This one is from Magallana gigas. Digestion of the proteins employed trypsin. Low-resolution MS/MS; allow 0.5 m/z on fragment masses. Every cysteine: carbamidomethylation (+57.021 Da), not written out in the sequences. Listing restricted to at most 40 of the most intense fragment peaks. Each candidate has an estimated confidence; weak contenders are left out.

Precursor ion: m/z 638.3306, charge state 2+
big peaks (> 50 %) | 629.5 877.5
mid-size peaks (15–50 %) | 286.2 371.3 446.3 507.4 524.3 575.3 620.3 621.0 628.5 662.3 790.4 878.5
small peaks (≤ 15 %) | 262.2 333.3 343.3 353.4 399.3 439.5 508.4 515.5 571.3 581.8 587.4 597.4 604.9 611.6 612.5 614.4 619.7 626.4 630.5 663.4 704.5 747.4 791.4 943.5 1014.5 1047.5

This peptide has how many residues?
It contains 12 residues.

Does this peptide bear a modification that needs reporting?
No modification to report.

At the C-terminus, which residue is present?
Arginine, i.e. R.

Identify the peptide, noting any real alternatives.
1) LDGLSQSELASR - confident, 99%

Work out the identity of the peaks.
y2 = 262.2 | y3 = 333.3 | y4 = 446.3 | y5 = 575.3 | y6 = 662.3 | y7 = 790.4 | y8 = 877.5 | y8++ = 439.5 | y10 = 1047.5 | y10++ = 524.3 | y11++ = 581.8 | b3 = 286.2 | b4 = 399.3 | b6 = 614.4 | b9 = 943.5 | b10 = 1014.5 | y10-H2O++ = 515.5 | b6-NH3 = 597.4 | a4 = 371.3 | prec-H2O++ = 629.5 | y6 isotope = 663.4 | y7 isotope = 791.4 | y8 isotope = 878.5

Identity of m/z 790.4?
The ion observed at m/z 790.4 is y7. It represents the last 7 residues (QSELASR), charge 1+.

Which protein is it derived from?
Maspardin (CGI_10028409, K1RRU1), residues 187 to 198; the same sequence is also encoded elsewhere (other genes: 2).